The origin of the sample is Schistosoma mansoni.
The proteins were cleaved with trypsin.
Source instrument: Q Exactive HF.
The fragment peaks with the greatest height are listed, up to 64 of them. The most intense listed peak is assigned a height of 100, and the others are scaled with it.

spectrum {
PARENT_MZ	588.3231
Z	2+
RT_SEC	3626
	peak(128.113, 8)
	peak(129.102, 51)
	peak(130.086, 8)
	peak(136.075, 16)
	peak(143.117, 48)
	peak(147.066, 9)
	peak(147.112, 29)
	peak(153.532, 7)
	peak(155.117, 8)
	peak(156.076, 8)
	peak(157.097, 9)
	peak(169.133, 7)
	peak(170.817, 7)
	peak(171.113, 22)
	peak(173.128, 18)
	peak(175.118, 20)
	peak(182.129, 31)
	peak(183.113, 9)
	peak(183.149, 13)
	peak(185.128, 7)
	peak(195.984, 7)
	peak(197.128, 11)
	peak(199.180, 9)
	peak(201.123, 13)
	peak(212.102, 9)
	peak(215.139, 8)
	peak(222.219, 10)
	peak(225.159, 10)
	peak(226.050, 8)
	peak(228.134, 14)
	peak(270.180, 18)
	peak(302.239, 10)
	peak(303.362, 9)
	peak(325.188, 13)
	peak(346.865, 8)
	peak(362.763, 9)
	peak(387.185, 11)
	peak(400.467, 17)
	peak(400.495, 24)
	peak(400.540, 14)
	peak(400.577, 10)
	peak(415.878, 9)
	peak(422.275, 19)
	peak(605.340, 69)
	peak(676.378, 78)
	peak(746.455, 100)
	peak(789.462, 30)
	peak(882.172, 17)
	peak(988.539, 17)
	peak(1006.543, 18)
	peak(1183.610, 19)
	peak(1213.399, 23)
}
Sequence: GLDTLAPFVSR
Probability correct: 99%
Mods: none; Molecular formula: C53H86N14O16; Calculated mass: 1174.6346 Da; Bond coverage: 5 of 10; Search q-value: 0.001; Species: Schistosoma mansoni; Precursor neutral mass: 1174.632 Da; Order not fixed by the main ion series: G1-L2, D3-T4, P7-S10
Peak identities:
  143.117 a2
  171.113 b2
  175.118 y1
  387.185 b4
  605.340 y5
  676.378 y6
  789.462 y7